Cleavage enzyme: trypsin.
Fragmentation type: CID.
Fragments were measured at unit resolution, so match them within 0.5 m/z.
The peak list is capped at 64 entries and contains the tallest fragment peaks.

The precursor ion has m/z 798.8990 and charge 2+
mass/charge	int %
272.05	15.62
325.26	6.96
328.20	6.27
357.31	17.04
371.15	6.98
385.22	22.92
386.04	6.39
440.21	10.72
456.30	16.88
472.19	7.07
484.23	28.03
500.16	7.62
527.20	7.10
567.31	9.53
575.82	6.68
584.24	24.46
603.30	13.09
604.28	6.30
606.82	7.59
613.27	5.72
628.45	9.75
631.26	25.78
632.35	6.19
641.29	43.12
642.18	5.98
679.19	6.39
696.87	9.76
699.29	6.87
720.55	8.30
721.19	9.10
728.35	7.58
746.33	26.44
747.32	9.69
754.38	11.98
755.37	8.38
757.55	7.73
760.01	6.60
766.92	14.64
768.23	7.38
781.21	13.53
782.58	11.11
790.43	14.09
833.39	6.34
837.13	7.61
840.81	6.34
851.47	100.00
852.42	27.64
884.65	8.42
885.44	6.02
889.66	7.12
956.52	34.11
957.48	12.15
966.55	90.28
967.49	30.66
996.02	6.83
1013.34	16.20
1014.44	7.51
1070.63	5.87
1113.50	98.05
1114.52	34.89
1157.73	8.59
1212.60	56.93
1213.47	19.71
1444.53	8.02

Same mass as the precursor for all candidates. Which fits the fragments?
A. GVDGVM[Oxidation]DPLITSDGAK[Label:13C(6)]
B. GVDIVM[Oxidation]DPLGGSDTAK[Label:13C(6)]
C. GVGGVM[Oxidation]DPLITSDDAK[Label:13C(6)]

Choice B (GVDIVM[Oxidation]DPLGGSDTAK[Label:13C(6)]). Matching b and y ions: 6 for A, 22 for B and 5 for C.

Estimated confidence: 0.99
Ion assignments:
272.05: b3+
325.26: y3+
385.22: b4+
386.04: b4+ 13C
440.21: y4+
456.30: a5+
484.23: b5+
527.20: y5+
567.31: y6-NH3+
584.24: y6+
603.30: a6+
606.82: y12++
613.27: b6-H2O+
631.26: b6+
632.35: b6+ 13C
641.29: y7+
642.18: y7+ 13C
728.35: b7-H2O+
746.33: b7+
747.32: b7+ 13C
754.38: y8+
833.39: y9-H2O+
851.47: y9+
852.42: y9+ 13C
956.52: b9+
957.48: b9+ 13C
966.55: y10+
967.49: y10+ 13C
1013.34: b10+
1014.44: b10+ 13C
1070.63: b11+
1113.50: y11+
1114.52: y11+ 13C
1212.60: y12+
1213.47: y12+ 13C
1444.53: b15+